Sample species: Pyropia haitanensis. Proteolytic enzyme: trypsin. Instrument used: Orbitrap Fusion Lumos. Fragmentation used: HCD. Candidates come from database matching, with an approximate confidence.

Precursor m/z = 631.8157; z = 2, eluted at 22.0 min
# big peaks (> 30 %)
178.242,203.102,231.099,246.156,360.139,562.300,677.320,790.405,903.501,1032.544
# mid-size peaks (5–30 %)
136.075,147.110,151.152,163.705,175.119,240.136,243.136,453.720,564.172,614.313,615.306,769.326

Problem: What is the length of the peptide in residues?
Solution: A total of 11 residues.

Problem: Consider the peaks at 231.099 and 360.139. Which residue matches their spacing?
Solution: Observed 129.040, residue mass 129.043, matched to glutamate (E).

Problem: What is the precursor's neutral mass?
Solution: Neutral mass: 1261.617 Da; formula: (m/z − 1.00728) × 2.

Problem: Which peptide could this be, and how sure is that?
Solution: {"TEELLDATTNR": 0.99}

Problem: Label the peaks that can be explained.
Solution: 175.119: y1, 203.102: a2, 231.099: b2, 243.136: internal EL, 360.139: b3, 562.300: y5, 677.320: y6, 790.405: y7, 903.501: y8, 1032.544: y9

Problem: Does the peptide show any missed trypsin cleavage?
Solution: There are none.

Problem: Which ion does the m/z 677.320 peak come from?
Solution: The m/z 677.320 peak is y6, meaning the last 6 residues (DATTNR), charge 1+.

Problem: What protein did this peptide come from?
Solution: Putative DNA-directed RNA polymerase subunit omega (ycf61, M9PQR3), residues 16 to 26.